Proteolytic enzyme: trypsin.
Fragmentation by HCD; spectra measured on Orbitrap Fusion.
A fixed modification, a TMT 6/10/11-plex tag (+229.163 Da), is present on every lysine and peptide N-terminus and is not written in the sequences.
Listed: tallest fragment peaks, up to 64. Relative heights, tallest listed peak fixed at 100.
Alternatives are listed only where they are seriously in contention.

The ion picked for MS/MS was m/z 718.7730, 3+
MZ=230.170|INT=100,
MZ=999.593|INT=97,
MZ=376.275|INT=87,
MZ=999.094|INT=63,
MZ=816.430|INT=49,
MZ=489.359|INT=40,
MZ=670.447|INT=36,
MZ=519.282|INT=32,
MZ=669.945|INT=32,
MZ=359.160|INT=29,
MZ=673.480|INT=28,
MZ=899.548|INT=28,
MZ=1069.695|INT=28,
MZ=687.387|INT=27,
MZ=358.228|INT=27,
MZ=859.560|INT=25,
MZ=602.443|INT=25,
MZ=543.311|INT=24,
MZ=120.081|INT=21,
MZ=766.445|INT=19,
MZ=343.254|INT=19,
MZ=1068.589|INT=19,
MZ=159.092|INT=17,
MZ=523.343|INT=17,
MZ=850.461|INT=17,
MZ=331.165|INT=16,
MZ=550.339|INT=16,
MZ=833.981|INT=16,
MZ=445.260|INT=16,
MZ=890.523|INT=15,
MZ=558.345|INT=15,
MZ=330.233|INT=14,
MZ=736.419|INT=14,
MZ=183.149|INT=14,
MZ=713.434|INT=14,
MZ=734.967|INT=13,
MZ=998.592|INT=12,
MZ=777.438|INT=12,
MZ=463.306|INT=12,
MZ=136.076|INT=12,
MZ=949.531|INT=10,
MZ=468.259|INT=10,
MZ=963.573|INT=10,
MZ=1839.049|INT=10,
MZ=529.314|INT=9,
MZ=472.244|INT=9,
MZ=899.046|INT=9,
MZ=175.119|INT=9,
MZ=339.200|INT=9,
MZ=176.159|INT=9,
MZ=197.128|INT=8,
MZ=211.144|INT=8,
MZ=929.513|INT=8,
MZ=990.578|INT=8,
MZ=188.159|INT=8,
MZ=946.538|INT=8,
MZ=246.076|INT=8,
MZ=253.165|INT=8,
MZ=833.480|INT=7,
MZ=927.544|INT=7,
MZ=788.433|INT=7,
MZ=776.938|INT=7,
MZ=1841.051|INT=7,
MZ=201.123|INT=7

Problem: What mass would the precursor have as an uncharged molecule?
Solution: 2153.297 Da = 3 × (m/z − 1.00728).

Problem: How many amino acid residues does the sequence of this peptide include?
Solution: 14 residues long.

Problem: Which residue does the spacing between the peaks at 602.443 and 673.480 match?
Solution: The two peaks differ by 71.037; this matches alanine (A), residue mass 71.037.

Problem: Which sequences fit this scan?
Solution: QSLEELRPIWALIK
Probability correct: 0.99
Not ruled out: none

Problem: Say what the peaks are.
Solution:
intact tag: 230.17
y1: 376.28
b5: 816.43
y2: 489.36
y9^2 isotope: 670.45
y9^2: 669.95
y4: 673.48
y7: 1069.70
b4: 687.39
b1: 358.23
y5: 859.56
y3: 602.44
b7^2: 543.31
b7-17: 1068.59
imm. W: 159.09
b2: 445.26
y13-17^2: 890.52
b3: 558.35
a1: 330.23
b11^2 isotope: 777.44
PIWA internal: 468.26
y13^2: 899.05
b6: 929.51
b12^2: 833.48
a5: 788.43
b11^2: 776.94

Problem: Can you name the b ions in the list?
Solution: b1, b2, b3, b4, b5, b6, b7, b11 and b12.